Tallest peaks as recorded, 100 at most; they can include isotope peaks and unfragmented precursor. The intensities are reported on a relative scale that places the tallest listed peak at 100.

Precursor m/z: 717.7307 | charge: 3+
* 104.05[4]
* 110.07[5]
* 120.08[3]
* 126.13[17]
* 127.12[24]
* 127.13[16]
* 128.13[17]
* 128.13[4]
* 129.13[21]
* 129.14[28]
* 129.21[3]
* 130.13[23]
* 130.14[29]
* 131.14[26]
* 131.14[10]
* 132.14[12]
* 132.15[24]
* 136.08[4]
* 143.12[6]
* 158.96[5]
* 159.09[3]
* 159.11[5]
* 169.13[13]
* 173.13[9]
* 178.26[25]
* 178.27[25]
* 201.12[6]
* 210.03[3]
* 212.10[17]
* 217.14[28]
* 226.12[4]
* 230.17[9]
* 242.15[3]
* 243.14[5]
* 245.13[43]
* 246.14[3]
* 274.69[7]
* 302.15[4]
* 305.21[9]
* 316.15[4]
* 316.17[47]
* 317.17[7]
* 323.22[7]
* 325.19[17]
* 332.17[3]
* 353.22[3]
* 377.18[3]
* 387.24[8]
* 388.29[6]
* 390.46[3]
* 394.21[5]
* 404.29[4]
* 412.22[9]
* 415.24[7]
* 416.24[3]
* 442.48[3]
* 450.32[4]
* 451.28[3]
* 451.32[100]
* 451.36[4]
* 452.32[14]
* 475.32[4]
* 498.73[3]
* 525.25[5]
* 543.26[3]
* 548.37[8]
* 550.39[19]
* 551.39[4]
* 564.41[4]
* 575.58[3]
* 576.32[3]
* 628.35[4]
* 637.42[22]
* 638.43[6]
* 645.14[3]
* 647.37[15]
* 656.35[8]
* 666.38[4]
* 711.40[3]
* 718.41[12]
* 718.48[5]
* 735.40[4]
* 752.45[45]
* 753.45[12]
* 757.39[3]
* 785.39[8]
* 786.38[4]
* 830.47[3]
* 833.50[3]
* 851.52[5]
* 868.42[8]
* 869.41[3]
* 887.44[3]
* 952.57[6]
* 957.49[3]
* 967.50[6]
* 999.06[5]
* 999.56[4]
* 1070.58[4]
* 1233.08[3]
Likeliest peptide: LMAVPNLSMLETVDSVK[+304.2071] (prob. 0.99)
Modified residues: a TMTpro tag on K17
Molecular formula: C88[13C]7H164N20[15N]2O29S2
Calculated mass: 2150.1652 Da
Precursor mass error: +2.4 ppm
Backbone bonds with an ion: 11 of 16
Species: Mus musculus
Assignments:
imm M	104.05
reporter	126.13
reporter	127.12
reporter	127.13
reporter	128.13
reporter	128.13
reporter	129.13
reporter	129.14
reporter	130.13
reporter	130.14
reporter	131.14
reporter	131.14
reporter	132.14
reporter	132.15
LS-CO internal	173.13
LS internal	201.12
PN internal	212.10
a2	217.14
LE internal	243.14
b2	245.13
b2 isotope	246.14
MAV internal	302.15
tag ion	305.21
TVD internal	316.15
b3	316.17
b3 isotope	317.17
PNL internal	325.19
LSM internal	332.17
a4	387.24
PNLS internal	412.22
b4	415.24
b4 isotope	416.24
y1	451.32
y1 isotope	452.32
PNLSM internal	543.26
y2	550.39
y2 isotope	551.39
y3	637.42
y3 isotope	638.43
PNLSML internal	656.35
y4	752.45
y4 isotope	753.45
y5-H2O	833.50
y5	851.52
y6	952.57
b9	957.49
b10	1070.58

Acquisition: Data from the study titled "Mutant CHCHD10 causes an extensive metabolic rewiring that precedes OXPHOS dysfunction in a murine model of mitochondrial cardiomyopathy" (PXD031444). The sample derives from Mus musculus. Sample conditions: material: heart. Protease used: trypsin. Peptides were fragmented with HCD and the spectra were recorded on Orbitrap Fusion Lumos.